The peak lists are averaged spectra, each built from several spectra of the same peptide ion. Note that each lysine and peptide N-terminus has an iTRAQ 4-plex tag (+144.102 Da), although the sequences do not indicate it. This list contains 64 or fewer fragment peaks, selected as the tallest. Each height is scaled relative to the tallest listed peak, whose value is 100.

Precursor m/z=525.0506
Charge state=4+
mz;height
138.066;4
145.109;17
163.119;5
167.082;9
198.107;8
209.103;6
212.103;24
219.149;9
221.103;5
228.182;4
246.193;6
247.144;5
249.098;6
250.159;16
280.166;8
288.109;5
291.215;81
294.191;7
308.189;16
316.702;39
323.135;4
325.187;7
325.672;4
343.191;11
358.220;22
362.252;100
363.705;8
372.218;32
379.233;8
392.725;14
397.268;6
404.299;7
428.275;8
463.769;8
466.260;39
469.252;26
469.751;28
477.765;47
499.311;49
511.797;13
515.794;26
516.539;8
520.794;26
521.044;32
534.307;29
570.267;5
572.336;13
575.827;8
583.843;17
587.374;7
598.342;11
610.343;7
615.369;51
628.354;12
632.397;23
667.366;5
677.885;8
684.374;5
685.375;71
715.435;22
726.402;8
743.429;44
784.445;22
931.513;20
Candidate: RLSNQPNLVFVGEHAK
Chance of being right: 0.99
Could also be: none found
Modified residues: only the fixed ones | Molecular formula: C88[13C]6H153N27[15N]2O25 | Theoretical neutral mass: 2096.1734 Da | Intensity explained: 81% | Bonds covered: 11 of 15
Matched peaks:
291.215  y_1
362.252  y_2
499.311  y_3
250.159  y_3²⁺
628.354  y_4
685.375  y_5
343.191  y_5²⁺
784.445  y_6
392.725  y_6²⁺
931.513  y_7
466.260  y_7²⁺
515.794  y_8²⁺
572.336  y_9²⁺
677.885  y_11²⁺
615.369  b_4
308.189  b_4²⁺
743.429  b_5
372.218  b_5²⁺
477.765  b_7²⁺
534.307  b_8²⁺
583.843  b_9²⁺
610.343  y_4-H2O
667.366  y_5-H2O
397.268  b_2-NH3
598.342  b_4-NH3
726.402  b_5-NH3
363.705  b_5-NH3²⁺
469.252  b_7-NH3²⁺
587.374  a_4
715.435  a_5
520.794  parent-NH3⁴⁺
209.103  internal HA
212.103  internal PN
219.149  internal VF-CO
247.144  internal VF
325.187  internal PNL
145.109  cleaved tag
469.751  b_7-NH3²⁺ 13C
521.044  parent-NH3⁴⁺ 13C

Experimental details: The sample was taken from Plasmodium falciparum. Peptides were fragmented with HCD.